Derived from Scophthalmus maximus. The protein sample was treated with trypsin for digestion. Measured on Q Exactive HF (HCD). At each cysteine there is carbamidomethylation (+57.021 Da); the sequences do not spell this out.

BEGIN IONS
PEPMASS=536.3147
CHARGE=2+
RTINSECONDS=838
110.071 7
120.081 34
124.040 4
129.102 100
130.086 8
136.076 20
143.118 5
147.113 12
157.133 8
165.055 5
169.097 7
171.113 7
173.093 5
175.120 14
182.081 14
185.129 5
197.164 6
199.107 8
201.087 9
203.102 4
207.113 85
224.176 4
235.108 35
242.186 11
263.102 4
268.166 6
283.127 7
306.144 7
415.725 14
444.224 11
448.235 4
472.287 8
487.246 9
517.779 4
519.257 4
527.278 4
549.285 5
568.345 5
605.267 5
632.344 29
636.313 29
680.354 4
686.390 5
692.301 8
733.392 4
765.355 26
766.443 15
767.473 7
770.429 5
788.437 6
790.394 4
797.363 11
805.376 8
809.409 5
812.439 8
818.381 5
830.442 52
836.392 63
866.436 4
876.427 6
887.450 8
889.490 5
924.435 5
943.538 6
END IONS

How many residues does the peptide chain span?
9 amino acid residues.

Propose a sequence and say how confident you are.
KLPTPQLM(+15.99)K
Est. probability: 0.99

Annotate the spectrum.
147.113 -> y1 | 632.344 -> y5 | 733.392 -> y6 | 830.442 -> y7 | 415.725 -> y7(2+) | 943.538 -> y8 | 242.186 -> b2 | 129.102 -> y1-H2O | 130.086 -> y1-NH3 | 568.345 -> y5-CH4SO | 766.443 -> y7-CH4SO | 812.439 -> y7-H2O | 224.176 -> b2-H2O
Further peaks fit a co-eluting peptide: SFAESTCIR [z=2] - 175.120 -> y1 | 235.108 -> b2 | 306.144 -> b3 | 448.235 -> y3 | 549.285 -> y4 | 636.313 -> y5 | 765.355 -> y6 | 836.392 -> y7